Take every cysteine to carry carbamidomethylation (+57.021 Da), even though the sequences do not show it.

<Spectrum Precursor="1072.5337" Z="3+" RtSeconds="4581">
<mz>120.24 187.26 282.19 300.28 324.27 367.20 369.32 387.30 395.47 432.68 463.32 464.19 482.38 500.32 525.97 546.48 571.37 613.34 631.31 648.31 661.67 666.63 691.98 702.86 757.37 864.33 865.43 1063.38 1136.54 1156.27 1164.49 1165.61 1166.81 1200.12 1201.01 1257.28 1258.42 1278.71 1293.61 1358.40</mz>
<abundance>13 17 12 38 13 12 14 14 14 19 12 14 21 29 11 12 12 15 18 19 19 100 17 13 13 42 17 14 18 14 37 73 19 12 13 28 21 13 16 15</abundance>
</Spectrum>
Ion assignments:
- 120.24: immonium F
- 187.26: b2 or y2-NH3
- 282.19: b3-H2O
- 300.28: b3
- 482.38: b5-H2O or y9++
- 500.32: b5
- 613.34: b6-H2O
- 631.31: b6
- 666.63: y6
- 864.33: y8
- 865.43: y8 isotope
- 1136.54: y21++
- 1164.49: y22++
- 1165.61: y11
- 1166.81: y11 isotope
- 1200.12: y23++
- 1257.28: y24++
- 1278.71: y12
- 1358.40: y26++
Best candidate: EGLLSMANAGPNTNGSQFFITTVPTPHLDGK picked at isotope +1
Confidence: probable, 85%
Mods: none
Chemical formula: C141H220N38O46S
Share of listed intensity explained: 64%
Precursor neutral mass: 3214.579 Da (M+1 peak)
Residues the ladder does not order: E1-L3, L4-S5, P11-F19, T21-V23, P24-T25, P26-K31

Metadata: Organisms in this study: Homo sapiens and Mus musculus. Sample conditions: genotype: Abca4-/-Rdh8-/- double knockout; material: retina. Digestion of the proteins employed trypsin. Spectra were acquired by HCD fragmentation; the instrument was Orbitrap Fusion Lumos. Expect fragment mass errors of up to 0.5 m/z.